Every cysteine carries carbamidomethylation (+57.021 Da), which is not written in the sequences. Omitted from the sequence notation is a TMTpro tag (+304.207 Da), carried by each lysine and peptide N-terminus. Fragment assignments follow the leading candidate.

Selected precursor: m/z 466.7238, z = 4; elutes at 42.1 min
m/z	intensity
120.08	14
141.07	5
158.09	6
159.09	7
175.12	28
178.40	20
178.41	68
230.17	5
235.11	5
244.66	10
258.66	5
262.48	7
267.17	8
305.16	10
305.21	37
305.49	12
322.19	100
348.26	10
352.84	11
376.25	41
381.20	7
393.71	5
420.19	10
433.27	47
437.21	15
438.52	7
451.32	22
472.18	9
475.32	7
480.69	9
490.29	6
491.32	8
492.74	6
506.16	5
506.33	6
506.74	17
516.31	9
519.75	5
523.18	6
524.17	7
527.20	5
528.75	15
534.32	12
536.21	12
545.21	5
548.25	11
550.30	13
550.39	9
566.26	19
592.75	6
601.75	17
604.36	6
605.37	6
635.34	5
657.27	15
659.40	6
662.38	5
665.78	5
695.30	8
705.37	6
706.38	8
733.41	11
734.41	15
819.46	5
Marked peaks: 322.19 (y2+); 433.27 (b2+); 376.25 (b1+); 305.21 (tag ion); 175.12 (y1+); 566.26 (y4+); 601.75 (y9++); 657.27 (y10-NH3++); 437.21 (y3+); 120.08 (F immonium); 534.32 (b3+); 536.21 (y8-H2O++); 548.25 (y4-H2O+); 420.19 (y3-NH3+); 305.16 (y2-NH3+); 348.26 (a1+); 516.31 (b3-H2O+); 695.30 (y5+); 524.17 (internal-E[+37.9469]NIE); 158.09 (y1-NH3+); 592.75 (y9-H2O++); 523.18 (internal-QIE[+37.9469]N); 506.33 (a3+); 662.38 (b4+); 665.78 (y10++); 545.21 (y8++)
Call: AGTQIENIEEDFR with a calcium ion in place of two protons (+37.947 Da); the site is not settled
Certainty: 90%
Other possibilities: -
Measured neutral mass: 1862.866 Da

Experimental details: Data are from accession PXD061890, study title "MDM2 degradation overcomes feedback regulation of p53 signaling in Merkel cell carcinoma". organism=Homo sapiens. For digestion, trypsin was used. These are HCD spectra acquired on Orbitrap Fusion Lumos.